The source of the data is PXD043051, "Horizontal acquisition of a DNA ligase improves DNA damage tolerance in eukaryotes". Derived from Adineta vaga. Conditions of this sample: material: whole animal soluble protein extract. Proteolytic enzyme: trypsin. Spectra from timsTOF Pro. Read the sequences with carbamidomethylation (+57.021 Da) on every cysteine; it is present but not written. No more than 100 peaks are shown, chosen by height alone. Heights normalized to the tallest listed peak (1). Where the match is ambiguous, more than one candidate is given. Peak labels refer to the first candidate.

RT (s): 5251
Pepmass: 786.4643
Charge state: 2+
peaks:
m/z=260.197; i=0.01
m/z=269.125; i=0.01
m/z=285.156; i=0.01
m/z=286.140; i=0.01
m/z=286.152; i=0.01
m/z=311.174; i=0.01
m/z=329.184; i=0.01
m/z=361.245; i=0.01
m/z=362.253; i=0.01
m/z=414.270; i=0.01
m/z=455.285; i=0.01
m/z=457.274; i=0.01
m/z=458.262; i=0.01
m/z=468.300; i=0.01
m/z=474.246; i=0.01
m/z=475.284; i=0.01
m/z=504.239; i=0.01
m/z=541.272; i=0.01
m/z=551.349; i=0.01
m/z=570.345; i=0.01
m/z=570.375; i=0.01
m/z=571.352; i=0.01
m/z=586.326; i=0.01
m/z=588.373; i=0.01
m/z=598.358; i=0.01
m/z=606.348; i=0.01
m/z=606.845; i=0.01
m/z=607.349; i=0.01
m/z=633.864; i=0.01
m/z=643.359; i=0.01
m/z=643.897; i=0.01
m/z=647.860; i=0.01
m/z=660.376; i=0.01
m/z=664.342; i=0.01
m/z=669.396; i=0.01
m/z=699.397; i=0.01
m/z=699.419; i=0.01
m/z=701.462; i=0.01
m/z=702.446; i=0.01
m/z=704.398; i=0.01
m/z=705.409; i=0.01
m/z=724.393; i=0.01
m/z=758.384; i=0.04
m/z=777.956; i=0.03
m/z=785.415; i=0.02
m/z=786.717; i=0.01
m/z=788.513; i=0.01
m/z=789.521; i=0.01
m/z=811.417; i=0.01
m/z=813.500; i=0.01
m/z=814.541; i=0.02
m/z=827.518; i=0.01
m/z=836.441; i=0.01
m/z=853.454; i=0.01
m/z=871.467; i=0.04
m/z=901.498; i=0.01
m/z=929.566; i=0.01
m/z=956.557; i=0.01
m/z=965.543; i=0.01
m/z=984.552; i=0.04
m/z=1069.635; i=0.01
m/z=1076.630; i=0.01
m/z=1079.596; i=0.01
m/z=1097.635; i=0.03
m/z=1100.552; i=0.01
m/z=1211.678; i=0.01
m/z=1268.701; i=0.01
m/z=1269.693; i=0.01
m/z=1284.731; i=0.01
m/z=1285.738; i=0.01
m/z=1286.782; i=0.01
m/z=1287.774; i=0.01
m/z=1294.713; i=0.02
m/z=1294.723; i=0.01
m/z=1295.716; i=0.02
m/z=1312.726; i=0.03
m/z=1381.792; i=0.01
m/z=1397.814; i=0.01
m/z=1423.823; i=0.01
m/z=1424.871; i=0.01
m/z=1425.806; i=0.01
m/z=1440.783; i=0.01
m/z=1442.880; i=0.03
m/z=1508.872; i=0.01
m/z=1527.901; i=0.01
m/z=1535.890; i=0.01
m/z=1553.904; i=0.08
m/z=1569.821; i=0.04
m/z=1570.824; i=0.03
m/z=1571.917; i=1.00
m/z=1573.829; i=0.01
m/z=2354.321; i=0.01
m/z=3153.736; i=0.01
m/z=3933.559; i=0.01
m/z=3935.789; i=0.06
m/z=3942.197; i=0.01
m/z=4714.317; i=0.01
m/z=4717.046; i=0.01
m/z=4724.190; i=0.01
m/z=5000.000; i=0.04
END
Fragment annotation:
260.20	y2
269.13	b2-NH3
286.15	b2
329.18	internal-LNT
361.25	y3
455.29	internal-DLLL
457.27	y4-H2O
458.26	y4-NH3
475.28	y4
586.33	internal-PIFDL
588.37	y5
606.35	b10 2+
606.85	b10 2+ 13C
607.35	b10 2+ 13C2
643.36	b5
647.86	b11-H2O 2+
701.46	y6
704.40	b12-H2O 2+
758.38	b6
777.96	precursor-NH3 2+
814.54	y7
853.45	b7-H2O
871.47	b7
929.57	y8
956.56	a8
984.55	b8
1069.64	a9
1076.63	y9
1097.64	b9
1211.68	b10
1284.73	a11
1285.74	a11 13C
1286.78	y11
1294.71	b11-H2O
1295.72	b11-H2O 13C
1312.73	b11
1397.81	a12
1424.87	y12-H2O
1425.81	b12
1442.88	y12
1571.92	precursor
Rank 1: ERPIFDLLLNTLK, 0.99
Mods: none
Formula: C73H122N18O20
Calculated mass: 1570.9083 Da
Backbone bonds with an ion: 11 of 12
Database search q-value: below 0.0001
Neutral mass: 1570.914 Da